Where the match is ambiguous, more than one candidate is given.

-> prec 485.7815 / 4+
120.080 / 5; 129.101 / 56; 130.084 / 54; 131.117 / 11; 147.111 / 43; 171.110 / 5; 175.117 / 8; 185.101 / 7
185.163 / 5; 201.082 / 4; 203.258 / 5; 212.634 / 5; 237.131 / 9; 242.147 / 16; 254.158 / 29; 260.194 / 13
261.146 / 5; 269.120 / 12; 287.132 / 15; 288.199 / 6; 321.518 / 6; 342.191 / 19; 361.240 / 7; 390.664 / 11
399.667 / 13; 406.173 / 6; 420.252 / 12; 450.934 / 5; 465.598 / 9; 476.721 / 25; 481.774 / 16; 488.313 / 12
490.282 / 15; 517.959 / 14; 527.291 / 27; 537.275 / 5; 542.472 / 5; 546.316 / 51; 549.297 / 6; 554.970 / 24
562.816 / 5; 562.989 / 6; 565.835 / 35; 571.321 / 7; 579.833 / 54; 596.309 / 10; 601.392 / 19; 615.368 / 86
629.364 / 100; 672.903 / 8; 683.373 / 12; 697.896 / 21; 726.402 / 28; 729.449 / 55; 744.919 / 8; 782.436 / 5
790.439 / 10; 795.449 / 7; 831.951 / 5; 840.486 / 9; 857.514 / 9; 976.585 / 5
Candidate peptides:
1. PRPTSGPLRPVVHGQTLK 90%
Mods: none
Molecular formula: C86H146N28O23
Precursor error: -7.5 ppm
Intensity explained: 66%
Backbone bonds with an ion: 12 of 17
Termini: one end was not made by the enzyme
Residues whose order the peaks leave open: P1-R2, S5-G6, P7-R9, P10-V11
Peak annotations:
- 129.101: y1-H2O
- 130.084: y1-NH3
- 147.111: y1
- 237.131: b2-NH3
- 254.158: b2
- 260.194: y2
- 269.120: internal-GQT-H2O
- 287.132: internal-GQT
- 321.518: b9 3+
- 342.191: y6 2+
- 361.240: y3
- 465.598: b13 3+
- 481.774: b9 2+
- 527.291: b15 3+
- 546.316: y5
- 562.989: y16 3+
- 571.321: b11-NH3 2+
- 579.833: b11 2+
- 596.309: b6
- 615.368: y11-H2O 2+
- 629.364: b12 2+
- 672.903: y12 2+
- 683.373: y6
- 697.896: b13 2+
- 726.402: b14 2+
- 744.919: y14 2+
- 782.436: y7
- 790.439: b15 2+
- 795.449: y15 2+
- 831.951: b16-H2O 2+

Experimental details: This one is from Arabidopsis thaliana. The protein sample was treated with trypsin for digestion. Instrument: Orbitrap Exploris 480, HCD.